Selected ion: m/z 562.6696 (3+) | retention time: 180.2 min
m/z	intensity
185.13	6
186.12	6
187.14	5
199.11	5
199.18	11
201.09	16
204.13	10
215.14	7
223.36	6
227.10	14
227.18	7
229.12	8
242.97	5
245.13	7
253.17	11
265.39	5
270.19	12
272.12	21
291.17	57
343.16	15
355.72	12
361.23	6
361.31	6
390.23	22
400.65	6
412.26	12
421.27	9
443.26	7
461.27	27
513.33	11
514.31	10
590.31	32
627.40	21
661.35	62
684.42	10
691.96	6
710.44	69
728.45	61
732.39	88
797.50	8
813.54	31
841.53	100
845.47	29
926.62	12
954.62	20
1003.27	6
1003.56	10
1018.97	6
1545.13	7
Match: IRPFLTLLAAEAVSGK
Assignment confidence: confident, 99%
Other candidates: none
Modified residues: none
Molecular formula: C78H132N20O21
Precursor error: -0.4 ppm
Share of listed intensity explained: 88%
Bonds covered: 12 of 15
Protein match: Isoprenyl synthetase (CT0256, Q8KFR6)
Residues whose order the peaks leave open: I1-R2, P3-F4, G15-K16
Annotated peaks:
m/z 185.13: int(LA)
m/z 186.12: y2-H2O
m/z 187.14: int(LT-CO)
m/z 199.18: int(LL-CO)
m/z 201.09: int(AE)
m/z 204.13: y2
m/z 215.14: int(LT)
m/z 227.18: int(LL)
m/z 245.13: int(PF)
m/z 253.17: b2-NH3
m/z 270.19: b2
m/z 272.12: int(AAE)
m/z 291.17: y3
m/z 343.16: int(AAEA)
m/z 355.72: b6-H2O 2+
m/z 390.23: y4
m/z 412.26: b7-H2O 2+
m/z 421.27: b7 2+
m/z 443.26: y5-H2O
m/z 461.27: y5
m/z 513.33: b9 2+
m/z 514.31: b4
m/z 590.31: y6
m/z 627.40: b5
m/z 661.35: y7
m/z 710.44: b6-H2O
m/z 728.45: b6
m/z 732.39: y8
m/z 813.54: a7
m/z 841.53: b7
m/z 845.47: y9
m/z 926.62: a8
m/z 954.62: b8

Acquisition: Sample source (organism): Chlorobaculum tepidum TLS. Conditions of this sample: material: whole cell lysate; time: 40 hours post incubation. Peptides were produced with trypsin as the protease. Precursors were fragmented using HCD.